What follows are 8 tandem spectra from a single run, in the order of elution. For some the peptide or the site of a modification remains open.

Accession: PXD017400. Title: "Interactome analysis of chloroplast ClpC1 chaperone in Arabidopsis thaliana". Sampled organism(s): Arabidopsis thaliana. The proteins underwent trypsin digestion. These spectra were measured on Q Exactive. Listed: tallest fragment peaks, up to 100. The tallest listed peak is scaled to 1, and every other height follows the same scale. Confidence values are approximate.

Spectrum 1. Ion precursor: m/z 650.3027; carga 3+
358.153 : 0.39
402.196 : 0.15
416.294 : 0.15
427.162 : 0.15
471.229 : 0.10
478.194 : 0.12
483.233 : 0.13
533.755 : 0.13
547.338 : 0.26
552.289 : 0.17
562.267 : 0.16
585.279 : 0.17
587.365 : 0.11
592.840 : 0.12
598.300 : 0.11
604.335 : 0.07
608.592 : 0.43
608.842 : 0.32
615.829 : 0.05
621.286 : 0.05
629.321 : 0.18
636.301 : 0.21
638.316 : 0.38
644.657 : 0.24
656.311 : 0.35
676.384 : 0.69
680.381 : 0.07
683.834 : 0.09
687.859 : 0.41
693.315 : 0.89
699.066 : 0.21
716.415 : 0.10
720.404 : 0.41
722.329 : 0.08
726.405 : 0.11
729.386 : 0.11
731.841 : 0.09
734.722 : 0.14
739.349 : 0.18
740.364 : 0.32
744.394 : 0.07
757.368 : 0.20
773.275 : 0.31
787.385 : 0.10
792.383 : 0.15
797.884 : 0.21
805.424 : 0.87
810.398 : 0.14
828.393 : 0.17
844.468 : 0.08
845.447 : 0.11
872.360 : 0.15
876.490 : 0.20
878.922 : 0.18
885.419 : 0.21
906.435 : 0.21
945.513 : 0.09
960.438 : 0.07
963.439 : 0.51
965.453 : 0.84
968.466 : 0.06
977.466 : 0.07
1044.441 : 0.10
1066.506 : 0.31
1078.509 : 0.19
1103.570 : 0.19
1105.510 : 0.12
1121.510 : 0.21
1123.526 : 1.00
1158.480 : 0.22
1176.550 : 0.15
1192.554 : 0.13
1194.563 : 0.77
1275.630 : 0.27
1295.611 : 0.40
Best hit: GHYLNATAGTC[+57.0215]E[-18.0106]EM[+15.9949]IKR, low, 40% / GHYLNATAGTC[+57.0215]EE[-18.0106]M[+15.9949]IKR, low, 40%
Peak labels, assuming the first: y7 (963.439), b3 (358.153), b6-H2O (638.316), b6 (656.311), b9 (885.419), y9 (1121.510), b7 (757.368), b7-H2O (739.349), b5 (585.279), b8 (828.393), y3 (416.294), b8-H2O (810.398), y10 (1192.554), y14-H2O^2+ (787.385), b4 (471.229), b10-H2O (968.466)

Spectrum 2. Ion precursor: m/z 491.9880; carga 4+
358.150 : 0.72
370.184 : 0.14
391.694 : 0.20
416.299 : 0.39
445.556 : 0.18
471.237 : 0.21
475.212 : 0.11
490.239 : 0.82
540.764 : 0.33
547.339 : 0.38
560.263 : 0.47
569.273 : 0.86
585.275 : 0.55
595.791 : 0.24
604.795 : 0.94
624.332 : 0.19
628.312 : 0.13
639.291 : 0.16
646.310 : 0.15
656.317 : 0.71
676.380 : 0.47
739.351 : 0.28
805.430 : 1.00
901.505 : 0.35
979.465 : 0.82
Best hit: GHYLNATAGTC[+71.0371]EEMIKR, low, 45% / GHYLNATAGTC[+71.0371]EEMLKR, low, 45%
Peak labels, assuming the first: y6 (805.430), y10^2+ (604.795), y9^2+ (569.273), y7 (979.465), y7^2+ (490.239), b3 (358.150), b6 (656.317), b5 (585.275), y5 (676.380), y9-H2O^2+ (560.263), y3 (416.299), y4 (547.339), y8^2+ (540.764), b7-H2O (739.351), y10-H2O^2+ (595.791), b4 (471.237), b6-NH3 (639.291), y11-H2O^2+ (646.310), b7-H2O^2+ (370.184)

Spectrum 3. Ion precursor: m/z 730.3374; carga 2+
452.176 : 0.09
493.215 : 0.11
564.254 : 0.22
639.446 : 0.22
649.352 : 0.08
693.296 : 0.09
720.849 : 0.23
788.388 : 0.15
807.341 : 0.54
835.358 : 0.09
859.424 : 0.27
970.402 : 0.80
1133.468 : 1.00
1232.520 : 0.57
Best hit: INVYYNEASC[+57.0215]GR[+14.0157], fairly high, 85%
Peak labels: y9 (1133.468), y8 (970.402), y10 (1232.520), y7 (807.341), y5 (564.254), y4 (493.215), y6 (693.296)

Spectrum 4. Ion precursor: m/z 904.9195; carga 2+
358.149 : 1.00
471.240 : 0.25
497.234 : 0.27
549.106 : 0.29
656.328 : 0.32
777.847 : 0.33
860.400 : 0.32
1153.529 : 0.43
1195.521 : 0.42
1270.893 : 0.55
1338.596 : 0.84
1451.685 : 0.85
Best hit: GHYLNATAGTC[+57.0215]E[+14.0157]EMIK, very low, 10% / GHYLNATAGTC[+57.0215]E[+14.0157]EMLK, very low, 10% / GHYLNATAGTC[+57.0215]EE[+14.0157]MIK, very low, 10%
Peak labels, assuming the first: b3 (358.149), y13 (1451.685), y12 (1338.596), y10 (1153.529), b4 (471.240)

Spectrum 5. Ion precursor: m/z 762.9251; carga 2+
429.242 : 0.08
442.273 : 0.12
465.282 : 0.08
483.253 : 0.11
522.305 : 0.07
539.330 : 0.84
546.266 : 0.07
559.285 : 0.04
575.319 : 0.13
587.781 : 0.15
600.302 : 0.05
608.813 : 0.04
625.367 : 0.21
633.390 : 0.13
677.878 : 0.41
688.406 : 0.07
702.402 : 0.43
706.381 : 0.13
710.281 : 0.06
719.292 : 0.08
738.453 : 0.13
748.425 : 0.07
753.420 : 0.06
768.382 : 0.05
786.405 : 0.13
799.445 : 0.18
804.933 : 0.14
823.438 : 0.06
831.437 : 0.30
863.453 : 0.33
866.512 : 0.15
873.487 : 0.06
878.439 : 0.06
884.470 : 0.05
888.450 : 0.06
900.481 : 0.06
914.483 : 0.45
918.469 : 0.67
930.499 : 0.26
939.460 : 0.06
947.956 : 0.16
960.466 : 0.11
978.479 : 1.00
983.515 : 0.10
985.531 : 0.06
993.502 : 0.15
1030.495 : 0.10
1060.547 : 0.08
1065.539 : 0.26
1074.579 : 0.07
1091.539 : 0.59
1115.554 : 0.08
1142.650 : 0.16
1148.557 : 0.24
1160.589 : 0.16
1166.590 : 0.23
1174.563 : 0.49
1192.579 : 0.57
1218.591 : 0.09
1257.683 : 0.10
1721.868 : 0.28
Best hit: LGPN[+0.9840]YLQLPVNAPK, fairly high, 90%
Peak labels: y12^2+ (677.878), y6 (625.367), y10 (1142.650), y8 (866.512), y7 (738.453), y13^2+ (706.381), y11 (1257.683), y4 (429.242), b5 (546.266), b8 (900.481)

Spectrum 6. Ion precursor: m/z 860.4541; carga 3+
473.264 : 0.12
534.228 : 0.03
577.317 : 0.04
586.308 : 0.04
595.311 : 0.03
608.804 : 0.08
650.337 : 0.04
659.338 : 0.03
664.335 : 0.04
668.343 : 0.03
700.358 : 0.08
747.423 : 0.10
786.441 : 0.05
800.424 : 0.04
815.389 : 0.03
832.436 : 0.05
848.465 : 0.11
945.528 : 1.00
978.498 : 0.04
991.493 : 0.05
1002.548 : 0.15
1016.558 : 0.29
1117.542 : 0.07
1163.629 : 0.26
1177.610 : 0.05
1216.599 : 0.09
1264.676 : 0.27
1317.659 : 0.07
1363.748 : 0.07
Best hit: VETGM[+15.9949]IK[+57.0215]PGMVVTFAPTGLTTEVK, very low, 25% / [+57.0215]-VETGM[+15.9949]IKPGMVVTFAPTGLTTEVK, very low, 5%
Peak labels, assuming the first: y9 (945.528), y10 (1016.558), y12 (1264.676), y11 (1163.629), y9^2+ (473.264), y8 (848.465), y7 (747.423), b11 (1216.599), b13-NH3^2+ (700.358), b11^2+ (608.804), b10 (1117.542), y13 (1363.748), b7 (832.436), y5 (577.317), b7-NH3 (815.389), b5 (534.228)

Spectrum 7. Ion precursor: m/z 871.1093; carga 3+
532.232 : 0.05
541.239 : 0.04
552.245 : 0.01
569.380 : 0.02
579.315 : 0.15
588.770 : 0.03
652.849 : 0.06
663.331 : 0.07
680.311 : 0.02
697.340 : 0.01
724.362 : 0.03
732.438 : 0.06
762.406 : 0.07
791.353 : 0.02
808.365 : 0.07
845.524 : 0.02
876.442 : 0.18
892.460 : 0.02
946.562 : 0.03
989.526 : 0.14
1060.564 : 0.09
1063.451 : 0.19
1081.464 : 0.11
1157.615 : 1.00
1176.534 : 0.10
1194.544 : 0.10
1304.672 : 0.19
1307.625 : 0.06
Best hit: LYQM[+15.9949]QQN[+0.9840]GTLLFPAINVNDSVTK, fairly high, 95%
Peak labels: y11 (1157.615), b9-H2O (1063.451), y12 (1304.672), y8 (876.442), y11^2+ (579.315), y9 (989.526), b9 (1081.464), b10 (1194.544), b10-H2O (1176.534), y10 (1060.564), b6 (808.365), y6 (663.331), y7 (762.406), b11 (1307.625), y12^2+ (652.849), b5 (680.311), b4 (552.245)

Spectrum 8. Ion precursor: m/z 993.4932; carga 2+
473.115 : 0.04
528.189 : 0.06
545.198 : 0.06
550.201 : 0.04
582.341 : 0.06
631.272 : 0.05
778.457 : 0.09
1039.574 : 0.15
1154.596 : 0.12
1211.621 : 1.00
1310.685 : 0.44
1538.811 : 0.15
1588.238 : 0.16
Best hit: EGNFDLVGN[+0.9840]NFPVFFIR, fairly high, 90%
Peak labels: y10 (1211.621), y11 (1310.685), y8 (1039.574), y13 (1538.811), y9 (1154.596), y6 (778.457), y4 (582.341), b5-H2O (545.198)